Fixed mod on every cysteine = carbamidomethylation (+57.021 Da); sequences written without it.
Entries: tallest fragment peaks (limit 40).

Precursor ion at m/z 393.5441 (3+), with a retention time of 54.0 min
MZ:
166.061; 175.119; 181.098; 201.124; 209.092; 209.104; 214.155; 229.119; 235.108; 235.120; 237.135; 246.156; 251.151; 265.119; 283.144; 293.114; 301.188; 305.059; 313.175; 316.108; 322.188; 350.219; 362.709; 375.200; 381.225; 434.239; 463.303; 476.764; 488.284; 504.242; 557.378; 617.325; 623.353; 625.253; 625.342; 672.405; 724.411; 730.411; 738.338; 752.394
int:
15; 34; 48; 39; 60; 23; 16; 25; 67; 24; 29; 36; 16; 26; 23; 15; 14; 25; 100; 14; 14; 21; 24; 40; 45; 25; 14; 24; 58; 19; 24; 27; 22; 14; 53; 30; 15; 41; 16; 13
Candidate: EPDLVHLEAR
Assignment confidence: firm
Calculated mass: 1177.6091 Da; Share of listed intensity explained: 40%; Bonds covered: 7 of 9; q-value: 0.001; Protein match: VPS10 domain-containing receptor SorCS1 (Sorcs1, Q9JLC4); Location: 328-337; Taxon: Mus musculus; Neutral mass: 1177.610 Da
Fragment annotation: 175.12 -> y1 | 246.16 -> y2 | 375.20 -> y3 | 488.28 -> y4 | 625.34 -> y5 | 313.18 -> y5(2+) | 724.41 -> y6 | 362.71 -> y6(2+) | 476.76 -> y8(2+) | 209.09 -> b2-H2O | 350.22 -> internal-LVH | 463.30 -> internal-LVHL

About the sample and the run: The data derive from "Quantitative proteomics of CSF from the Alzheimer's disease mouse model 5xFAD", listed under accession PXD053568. Organism(s): Mus musculus. Conditions of this sample: material: cerebrospinal fluid. enzyme=trypsin. Spectra were acquired by HCD fragmentation; the instrument was Q Exactive HF.